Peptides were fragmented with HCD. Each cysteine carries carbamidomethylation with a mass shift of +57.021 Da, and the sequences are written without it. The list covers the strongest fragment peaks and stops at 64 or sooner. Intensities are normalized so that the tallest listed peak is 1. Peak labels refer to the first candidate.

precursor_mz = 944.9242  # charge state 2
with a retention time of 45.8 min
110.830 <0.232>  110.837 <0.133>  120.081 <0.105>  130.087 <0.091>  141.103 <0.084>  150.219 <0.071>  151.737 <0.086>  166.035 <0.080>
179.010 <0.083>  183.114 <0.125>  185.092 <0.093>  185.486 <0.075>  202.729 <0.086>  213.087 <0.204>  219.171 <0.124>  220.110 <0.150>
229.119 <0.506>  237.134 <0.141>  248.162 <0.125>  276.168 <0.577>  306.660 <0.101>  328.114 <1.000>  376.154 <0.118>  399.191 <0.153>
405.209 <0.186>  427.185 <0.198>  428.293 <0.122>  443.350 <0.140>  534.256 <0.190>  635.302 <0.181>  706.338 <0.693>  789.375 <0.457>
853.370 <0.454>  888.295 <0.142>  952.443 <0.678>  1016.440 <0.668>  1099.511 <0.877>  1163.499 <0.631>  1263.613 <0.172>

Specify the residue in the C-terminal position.
Arginine, i.e. R.

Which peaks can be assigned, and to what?
120.08 = Imm-F | 185.09 = internal PD-CO | 213.09 = internal PD | 229.12 = b2+ | 276.17 = y2+ | 328.11 = internal PDD | 405.21 = y3+ | 427.19 = internal PDDV | 534.26 = y4+ | 635.30 = y5+ | 706.34 = y6+ | 789.38 = y7-CH4SO+ | 853.37 = y7+ | 952.44 = y8-CH4SO+ | 1016.44 = y8+ | 1099.51 = y9-CH4SO+ | 1163.50 = y9+

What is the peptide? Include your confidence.
* IDAPDDVFYM[Oxidation]ATEETR | very high

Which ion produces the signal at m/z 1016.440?
m/z: 1016.440 | Ion: y8+ | Description: the last 8 residues (YMATEETR), charge 1+

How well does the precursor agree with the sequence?
Theoretical m/z 944.9171; mass error +7.5 ppm.